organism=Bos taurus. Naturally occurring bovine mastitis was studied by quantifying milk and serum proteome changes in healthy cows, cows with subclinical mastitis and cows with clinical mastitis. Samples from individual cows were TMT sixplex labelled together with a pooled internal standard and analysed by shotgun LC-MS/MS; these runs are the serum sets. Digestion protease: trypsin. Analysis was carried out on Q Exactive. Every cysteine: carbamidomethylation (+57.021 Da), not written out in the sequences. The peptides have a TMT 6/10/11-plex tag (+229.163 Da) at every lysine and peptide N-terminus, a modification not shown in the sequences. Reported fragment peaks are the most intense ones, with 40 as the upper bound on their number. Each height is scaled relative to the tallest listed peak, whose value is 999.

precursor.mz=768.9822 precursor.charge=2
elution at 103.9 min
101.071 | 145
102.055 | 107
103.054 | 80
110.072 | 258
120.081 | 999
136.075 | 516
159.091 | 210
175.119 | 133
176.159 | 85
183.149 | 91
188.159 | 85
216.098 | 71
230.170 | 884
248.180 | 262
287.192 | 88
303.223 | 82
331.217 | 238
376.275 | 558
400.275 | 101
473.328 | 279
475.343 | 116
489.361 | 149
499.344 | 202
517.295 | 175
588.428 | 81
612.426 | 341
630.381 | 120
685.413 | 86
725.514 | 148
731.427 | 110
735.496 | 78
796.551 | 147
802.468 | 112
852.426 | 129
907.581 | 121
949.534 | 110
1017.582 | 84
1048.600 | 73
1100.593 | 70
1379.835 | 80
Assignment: TWLTAFVLK
Certainty: very strong
Chemical formula: C70[13C]8H123N13[15N]2O16 | Monoisotopic mass: 1535.9481 Da | Precursor error: +1.1 ppm | Observed mass: 1535.950 Da | Order not shown by the fragments: none
Assignments: 120.081 imm. F, 159.091 imm. W, 230.170 cleaved tag, 303.223 a1, 331.217 b1, 376.275 y1, 489.361 y2, 517.295 b2, 588.428 y3, 630.381 b3, 731.427 b4, 735.496 y4, 802.468 b5, 907.581 y6, 949.534 b6, 1048.600 b7